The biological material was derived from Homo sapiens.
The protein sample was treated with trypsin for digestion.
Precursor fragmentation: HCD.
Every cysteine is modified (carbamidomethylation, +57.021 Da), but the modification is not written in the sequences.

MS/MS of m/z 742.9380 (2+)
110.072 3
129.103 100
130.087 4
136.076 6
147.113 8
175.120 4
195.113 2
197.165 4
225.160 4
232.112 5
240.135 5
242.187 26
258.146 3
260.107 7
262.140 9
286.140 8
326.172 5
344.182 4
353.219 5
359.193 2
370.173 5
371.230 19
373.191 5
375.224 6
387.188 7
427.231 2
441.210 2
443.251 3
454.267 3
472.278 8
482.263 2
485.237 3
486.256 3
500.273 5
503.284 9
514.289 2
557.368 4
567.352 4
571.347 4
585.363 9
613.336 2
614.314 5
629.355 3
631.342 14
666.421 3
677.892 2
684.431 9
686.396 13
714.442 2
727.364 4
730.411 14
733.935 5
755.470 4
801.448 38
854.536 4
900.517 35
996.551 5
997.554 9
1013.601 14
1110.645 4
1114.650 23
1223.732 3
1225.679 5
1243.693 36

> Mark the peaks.
147.113  y1 +K
262.140  y2 +D
375.224  y3 +L
503.284  y4 +Q
631.342  y5 +Q
730.411  y6 +V
801.448  y7 +A
900.517  y8 +V
1013.601  y9 +L
1114.650  y10 +T
1243.693  y11 +E
686.396  y12²⁺ +K
242.187  b2 +LK
371.230  b3 +E
472.278  b4 +T
585.363  b5 +L
684.431  b6 +V
755.470  b7 +A
854.536  b8 +V
1110.645  b10 +QQ
1223.732  b11 +L
129.103  y1-H2O
130.087  y1-NH3
486.256  y4-NH3
613.336  y5-H2O
614.314  y5-NH3
1225.679  y11-H2O
225.160  b2-NH3
353.219  b3-H2O
454.267  b4-H2O
567.352  b5-H2O
666.421  b6-H2O
557.368  a5
733.935  prec-H2O²⁺
240.135  int(KE-H2O)
258.146  int(KE)
326.172  int(ETL-H2O)
344.182  int(ETL)
359.193  int(KET)
427.231  int(AVQQ)
443.251  int(ETLV)
485.237  int(QQLD)

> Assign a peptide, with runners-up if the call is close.
LKETLVAVQQLDK - 0.99

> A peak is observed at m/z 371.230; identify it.
The ion at m/z 371.230 is b3, corresponding to the first 3 residues (LKE), charge 1+.